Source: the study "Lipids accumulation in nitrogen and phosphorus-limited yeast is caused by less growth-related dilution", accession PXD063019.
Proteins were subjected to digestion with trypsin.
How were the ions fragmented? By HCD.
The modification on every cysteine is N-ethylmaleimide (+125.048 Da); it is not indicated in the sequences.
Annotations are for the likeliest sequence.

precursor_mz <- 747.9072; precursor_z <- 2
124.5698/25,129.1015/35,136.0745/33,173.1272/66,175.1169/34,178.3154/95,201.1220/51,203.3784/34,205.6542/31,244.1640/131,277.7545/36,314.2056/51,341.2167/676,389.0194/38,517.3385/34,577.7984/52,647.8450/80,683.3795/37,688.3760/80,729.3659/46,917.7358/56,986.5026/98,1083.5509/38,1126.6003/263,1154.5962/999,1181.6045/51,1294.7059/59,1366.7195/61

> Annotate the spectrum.
y2+ = 244.1640 | y3+ = 341.2167 | y12+ = 1181.6045 | y13++ = 647.8450 | b2+ = 201.1220 | b3+ = 314.2056 | b6+ = 688.3760 | b10+ = 986.5026 | b11+ = 1083.5509 | b12+ = 1154.5962 | b12++ = 577.7984 | y1-H2O+ = 129.1015 | a2+ = 173.1272 | a12+ = 1126.6003

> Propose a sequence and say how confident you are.
#1 SIIMSRPSGGPAPPK (99%)

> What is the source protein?
BY PROTMAP: gi|472587108|gb|EMS24607.1| T-complex protein 1 subunit theta [Rhodosporidium toruloides NP11] gi|647394706|emb|CDR35939.1| RHTO0S01e10594g1_1 [Rhodosporidium toruloides] (FGENESH: predicted gene_2.419, A0A0K3C6U1, Rhodotorula toruloides), residues 533 to 547 (shared; other genes: 3).

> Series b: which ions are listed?
b2, b3, b6, b10, b11 and b12.

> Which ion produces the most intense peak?
The annotation at m/z 1154.5962 is b12+, which stands for the first 12 residues (SIIMSRPSGGPA), charge 1+.